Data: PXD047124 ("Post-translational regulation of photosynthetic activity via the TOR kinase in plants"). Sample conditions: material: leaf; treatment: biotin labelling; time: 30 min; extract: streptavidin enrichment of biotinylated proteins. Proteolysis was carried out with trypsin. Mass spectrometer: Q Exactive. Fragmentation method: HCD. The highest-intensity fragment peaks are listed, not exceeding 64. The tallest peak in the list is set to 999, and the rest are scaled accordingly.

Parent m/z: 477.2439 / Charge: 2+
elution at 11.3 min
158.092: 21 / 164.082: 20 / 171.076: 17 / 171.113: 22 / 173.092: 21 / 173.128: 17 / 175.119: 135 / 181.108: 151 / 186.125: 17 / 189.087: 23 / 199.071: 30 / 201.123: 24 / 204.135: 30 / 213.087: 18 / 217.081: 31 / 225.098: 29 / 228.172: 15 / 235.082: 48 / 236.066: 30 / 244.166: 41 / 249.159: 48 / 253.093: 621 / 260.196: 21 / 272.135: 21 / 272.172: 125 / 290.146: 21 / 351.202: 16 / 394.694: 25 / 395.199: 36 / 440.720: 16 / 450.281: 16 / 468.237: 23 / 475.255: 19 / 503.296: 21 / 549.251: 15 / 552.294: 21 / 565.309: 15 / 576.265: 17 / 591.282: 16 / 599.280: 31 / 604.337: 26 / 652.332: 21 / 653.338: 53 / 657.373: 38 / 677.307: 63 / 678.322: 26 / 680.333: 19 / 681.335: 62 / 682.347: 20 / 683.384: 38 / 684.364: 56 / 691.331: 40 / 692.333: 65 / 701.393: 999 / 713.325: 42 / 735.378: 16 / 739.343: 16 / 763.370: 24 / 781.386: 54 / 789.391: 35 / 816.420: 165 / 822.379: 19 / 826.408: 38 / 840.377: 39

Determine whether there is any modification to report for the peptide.
No, there is none to report.

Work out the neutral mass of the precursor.
Take the m/z, subtract 1.00728, multiply what remains by 2, and you get 952.473 Da.

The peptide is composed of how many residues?
Peptide length = 8 residues.

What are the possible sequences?
HDPTTLNR
Probability correct: 99%

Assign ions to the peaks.
158.092 → y1-17
175.119 → y1
213.087 → internal DP
225.098 → a2
235.082 → b2-18
253.093 → b2
272.135 → y2-17
351.202 → y6(2+)
468.237 → precursor-18(2+)
503.296 → y4
604.337 → y5
683.384 → y6-18
684.364 → y6-17
701.393 → y6
816.420 → y7

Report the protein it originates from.
Peptide methionine sulfoxide reductase (LOC104235451, A0A1U7XKP6, Nicotiana sylvestris), residues 166 to 173; it is shared, with other genes numbering 3.

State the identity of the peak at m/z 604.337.
m/z 604.337 represents y5, namely the last 5 residues (TTLNR), charge 1+.